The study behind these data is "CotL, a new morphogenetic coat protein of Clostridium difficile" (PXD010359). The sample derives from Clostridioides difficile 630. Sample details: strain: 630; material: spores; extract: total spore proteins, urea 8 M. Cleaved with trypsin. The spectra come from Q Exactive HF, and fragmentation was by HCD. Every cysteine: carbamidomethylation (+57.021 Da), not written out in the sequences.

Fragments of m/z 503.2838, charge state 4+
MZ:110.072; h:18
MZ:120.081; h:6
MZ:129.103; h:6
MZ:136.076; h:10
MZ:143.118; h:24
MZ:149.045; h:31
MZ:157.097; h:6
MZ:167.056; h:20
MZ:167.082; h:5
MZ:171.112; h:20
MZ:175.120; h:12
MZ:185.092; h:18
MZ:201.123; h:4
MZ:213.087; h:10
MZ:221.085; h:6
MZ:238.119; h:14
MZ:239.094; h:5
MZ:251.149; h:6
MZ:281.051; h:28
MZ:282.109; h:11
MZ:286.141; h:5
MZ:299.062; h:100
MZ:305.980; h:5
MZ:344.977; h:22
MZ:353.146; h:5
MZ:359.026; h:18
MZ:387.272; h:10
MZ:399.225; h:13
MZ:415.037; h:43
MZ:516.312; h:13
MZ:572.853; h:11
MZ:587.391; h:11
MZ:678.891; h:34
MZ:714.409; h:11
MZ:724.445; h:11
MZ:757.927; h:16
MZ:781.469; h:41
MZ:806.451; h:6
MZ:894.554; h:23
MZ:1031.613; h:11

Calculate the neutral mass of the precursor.
The neutral mass is 2009.106 Da, from (m/z − 1.00728) × 4.

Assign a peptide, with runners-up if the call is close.
- LGLDPSAPDIHLGHTVVLR	secure

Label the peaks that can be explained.
y7 (781.469) | y12^2 (678.891) | a2 (143.118) | y8 (894.554) | b2 (171.112) | internal-PS (185.092) | Imm-H (110.072) | y14^2 (757.927) | y9^2 (516.312) | b4 (399.225) | y1 (175.120) | y10^2 (572.853) | y13^2 (714.409) | y9 (1031.613) | y6 (724.445) | y5 (587.391) | internal-DP (213.087) | y3 (387.272) | internal-PS-CO (157.097) | internal-IH (251.149) | y15^2 (806.451) | internal-GLD (286.141) | internal-PS-H2O (167.082) | internal-TV (201.123)

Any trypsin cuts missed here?
None.